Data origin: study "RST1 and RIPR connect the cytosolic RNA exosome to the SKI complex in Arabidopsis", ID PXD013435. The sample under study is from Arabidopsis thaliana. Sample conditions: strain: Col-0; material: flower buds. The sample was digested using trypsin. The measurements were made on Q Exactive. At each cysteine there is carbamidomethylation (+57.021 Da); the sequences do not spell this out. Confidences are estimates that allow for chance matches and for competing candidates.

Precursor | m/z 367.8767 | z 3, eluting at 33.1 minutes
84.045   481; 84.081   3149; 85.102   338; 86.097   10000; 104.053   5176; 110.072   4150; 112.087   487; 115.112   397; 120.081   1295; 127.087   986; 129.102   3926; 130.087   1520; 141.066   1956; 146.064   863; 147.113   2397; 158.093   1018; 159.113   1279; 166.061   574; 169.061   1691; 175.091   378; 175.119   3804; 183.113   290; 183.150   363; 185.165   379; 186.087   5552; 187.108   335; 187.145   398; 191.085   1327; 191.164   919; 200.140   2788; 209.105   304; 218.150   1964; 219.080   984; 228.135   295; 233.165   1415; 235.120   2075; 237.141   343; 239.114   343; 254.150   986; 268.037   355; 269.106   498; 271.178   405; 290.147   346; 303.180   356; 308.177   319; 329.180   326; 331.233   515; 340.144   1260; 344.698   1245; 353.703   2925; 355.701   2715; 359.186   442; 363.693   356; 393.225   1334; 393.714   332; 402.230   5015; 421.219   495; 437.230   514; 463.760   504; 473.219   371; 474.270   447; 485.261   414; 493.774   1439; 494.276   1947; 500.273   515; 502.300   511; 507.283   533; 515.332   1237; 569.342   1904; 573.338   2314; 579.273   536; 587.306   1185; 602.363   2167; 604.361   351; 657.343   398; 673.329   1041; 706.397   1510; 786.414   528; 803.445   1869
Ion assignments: [(147.11, "y1 +K"), (218.15, "y2 +A"), (331.23, "y3 +L"), (569.34, "y5 +TH"), (706.40, "y6 +H"), (353.70, "y6 2+"), (803.45, "y7 +P"), (402.23, "y7 2+"), (186.09, "b2 +AN"), (129.10, "y1-H2O"), (130.09, "y1-NH3"), (200.14, "y2-H2O"), (344.70, "y6-H2O 2+"), (393.23, "y7-H2O 2+"), (393.71, "y7-NH3 2+"), (507.28, "y9-NH3 2+"), (169.06, "b2-NH3"), (158.09, "a2"), (271.18, "a3"), (228.14, "int(NI)"), (235.12, "int(PH)"), (239.11, "int(HT)"), (657.34, "int(PHTHLA)"), (84.08, "K-NH3 immonium"), (86.10, "L/I immonium"), (110.07, "H immonium")]
Peptide call: ANIPHTHLAK (secure)
Formula: C49H80N16O13; Monoisotopic mass: 1100.6091 Da; Precursor error: -0.7 ppm; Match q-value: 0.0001; Species: Arabidopsis thaliana; Neutral mass: 1100.608 Da; Order not fixed by the main ion series: A1-N2, T6-H7